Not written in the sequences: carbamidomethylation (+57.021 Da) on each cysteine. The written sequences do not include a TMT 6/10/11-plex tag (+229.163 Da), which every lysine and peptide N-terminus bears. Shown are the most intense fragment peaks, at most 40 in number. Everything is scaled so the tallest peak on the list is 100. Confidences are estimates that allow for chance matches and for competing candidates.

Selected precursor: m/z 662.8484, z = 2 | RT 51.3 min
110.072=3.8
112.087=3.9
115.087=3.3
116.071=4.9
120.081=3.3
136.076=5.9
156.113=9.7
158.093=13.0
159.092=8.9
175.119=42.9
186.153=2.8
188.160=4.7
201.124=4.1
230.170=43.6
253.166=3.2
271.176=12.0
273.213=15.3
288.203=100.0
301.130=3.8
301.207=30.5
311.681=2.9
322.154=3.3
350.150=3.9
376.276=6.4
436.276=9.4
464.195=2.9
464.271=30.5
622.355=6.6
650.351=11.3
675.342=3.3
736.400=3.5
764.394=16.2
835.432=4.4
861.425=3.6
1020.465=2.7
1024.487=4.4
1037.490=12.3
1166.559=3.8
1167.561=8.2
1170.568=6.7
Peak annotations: y1+ +R at 175.119; y2+ +L at 288.203; y6+ at 675.342; y7+ +W at 861.425; y8+ +Y at 1024.487; b1+ +A at 301.207; b2+ +Y at 464.271; b3+ +W at 650.351; b4+ +N at 764.394; b5+ +A at 835.432; b7+ +SD at 1037.490; y1-NH3+ at 158.093; y2-NH3+ at 271.176; b7-NH3+ at 1020.465; a1+ at 273.213; a2+ at 436.276; a3+ at 622.355; a4+ at 736.400; internal WN at 301.130; internal YW-CO at 322.154; internal YW at 350.150; internal YWN at 464.195; Imm-R-NH3 at 112.087; Imm-Y at 136.076; Imm-W at 159.092; intact tag at 230.170
Peptide: AYWNASDLR
ID confidence: very high
PTMs: only the fixed ones
Precursor error: +3.6 ppm
Explained intensity: 85%
Bonds covered: 7 of 8
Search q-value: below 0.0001
Source protein: Nebulin (Neb, A0A571BF58)
Position in protein: 5981-5989

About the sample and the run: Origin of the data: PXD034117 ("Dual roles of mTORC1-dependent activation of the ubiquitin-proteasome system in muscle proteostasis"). In terms of species, the sample is from Mus musculus. Cleaved with trypsin. Instrument for these spectra: Q Exactive HF.